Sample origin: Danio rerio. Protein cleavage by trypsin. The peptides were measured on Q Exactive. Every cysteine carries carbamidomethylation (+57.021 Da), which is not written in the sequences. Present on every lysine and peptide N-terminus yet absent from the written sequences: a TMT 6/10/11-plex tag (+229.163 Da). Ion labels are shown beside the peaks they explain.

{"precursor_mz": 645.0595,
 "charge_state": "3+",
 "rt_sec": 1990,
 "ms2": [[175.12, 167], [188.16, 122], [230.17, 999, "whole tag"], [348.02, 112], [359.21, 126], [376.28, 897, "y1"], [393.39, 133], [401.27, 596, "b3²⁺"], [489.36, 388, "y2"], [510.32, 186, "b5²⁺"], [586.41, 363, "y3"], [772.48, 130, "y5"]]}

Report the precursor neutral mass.
With 1.00728 as the proton mass, (m/z − 1.00728) × 3 = 1932.157 Da.

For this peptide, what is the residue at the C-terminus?
Residue: lysine (K).

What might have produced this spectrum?
KVDFAAAGEPLK (near certain, 99%)